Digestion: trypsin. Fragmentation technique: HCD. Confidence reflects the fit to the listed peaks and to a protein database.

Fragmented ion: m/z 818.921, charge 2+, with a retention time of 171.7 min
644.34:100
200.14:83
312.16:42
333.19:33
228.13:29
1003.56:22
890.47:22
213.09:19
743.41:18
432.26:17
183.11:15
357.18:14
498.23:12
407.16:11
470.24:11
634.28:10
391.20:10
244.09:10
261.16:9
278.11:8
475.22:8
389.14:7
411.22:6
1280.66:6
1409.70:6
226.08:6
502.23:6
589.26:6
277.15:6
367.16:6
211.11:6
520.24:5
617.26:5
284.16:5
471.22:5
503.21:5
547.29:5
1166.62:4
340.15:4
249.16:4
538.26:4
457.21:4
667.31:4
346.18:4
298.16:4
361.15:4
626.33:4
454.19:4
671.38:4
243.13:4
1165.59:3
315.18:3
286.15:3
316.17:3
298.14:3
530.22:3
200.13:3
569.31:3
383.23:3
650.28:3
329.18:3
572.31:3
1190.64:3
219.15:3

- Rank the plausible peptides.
  NIENYLFVPDVWK
How sure: 99%
Alternatives: n/a

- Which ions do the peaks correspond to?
  333.19 y2 | 432.26 y3 | 547.29 y4 | 644.34 y5 | 743.41 y6 | 890.47 y7 | 1003.56 y8 | 1166.62 y9 | 1280.66 y10 | 1409.70 y11 | 228.13 b2 | 357.18 b3 | 471.22 b4 | 634.28 b5 | 315.18 y2-H2O | 316.17 y2-NH3 | 626.33 y5-H2O | 211.11 b2-NH3 | 340.15 b3-NH3 | 454.19 b4-NH3 | 617.26 b5-NH3 | 200.14 a2 | 329.18 a3 | 213.09 PD internal | 226.08 EN-H2O internal | 243.13 IE internal | 244.09 EN internal | 249.16 YL-CO internal | 261.16 LF internal | 277.15 YL internal | 278.11 NY internal | 286.15 VW internal | 312.16 VPD internal | 389.14 ENY-H2O internal | 391.20 NYL internal | 407.16 ENY internal | 411.22 VPDV internal | 498.23 PDVW internal | 520.24 IENY internal | 538.26 NYLF internal

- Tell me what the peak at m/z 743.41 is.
  For m/z 743.41, the assignment is y6: the last 6 residues (VPDVWK), charge 1+.

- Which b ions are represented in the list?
  b2, b3, b4 and b5.

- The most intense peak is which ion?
  m/z 644.34 is labelled y5, which refers to the last 5 residues (PDVWK), charge 1+.

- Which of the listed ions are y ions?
  y2, y3, y4, y5, y6, y7, y8, y9, y10 and y11.